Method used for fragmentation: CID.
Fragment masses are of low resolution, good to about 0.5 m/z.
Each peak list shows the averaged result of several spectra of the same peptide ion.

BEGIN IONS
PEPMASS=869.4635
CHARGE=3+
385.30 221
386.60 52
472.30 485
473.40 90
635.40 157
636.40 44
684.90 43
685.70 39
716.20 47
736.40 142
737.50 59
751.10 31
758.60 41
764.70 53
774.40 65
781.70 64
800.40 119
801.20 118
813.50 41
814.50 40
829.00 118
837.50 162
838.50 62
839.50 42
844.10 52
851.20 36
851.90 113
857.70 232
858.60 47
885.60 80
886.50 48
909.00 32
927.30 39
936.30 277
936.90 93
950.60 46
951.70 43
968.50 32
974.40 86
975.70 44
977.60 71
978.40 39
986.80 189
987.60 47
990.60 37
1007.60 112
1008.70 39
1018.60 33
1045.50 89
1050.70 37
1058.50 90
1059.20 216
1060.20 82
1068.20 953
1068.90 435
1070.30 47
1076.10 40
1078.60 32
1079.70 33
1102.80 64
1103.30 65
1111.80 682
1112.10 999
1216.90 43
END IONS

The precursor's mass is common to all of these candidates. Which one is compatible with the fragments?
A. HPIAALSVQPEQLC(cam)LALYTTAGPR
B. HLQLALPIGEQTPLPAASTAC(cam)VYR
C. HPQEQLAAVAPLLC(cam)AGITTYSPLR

Which one? C, HPQEQLAAVAPLLC(cam)AGITTYSPLR. How many b and y ions match? 5 for A, 6 for B and 22 for C.

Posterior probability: 0.99
Fragment annotation:
385.30,y3
472.30,y4
473.40,y4 isotope
635.40,y5
636.40,y5 isotope
684.90,b13^2
736.40,y6
737.50,y6 isotope
800.40,b15^2
829.00,b16^2
837.50,y7
838.50,y7 isotope
857.70,y16-H2O^2
885.60,b17^2
936.30,b18^2
950.60,y8
974.40,b9
986.80,b19^2
990.60,y9-NH3
1007.60,y9
1008.70,y9 isotope
1045.50,b10
1058.50,y20^2
1059.20,b20-H2O^2
1068.20,b20^2
1078.60,y10
1111.80,b21^2
1216.90,b23^2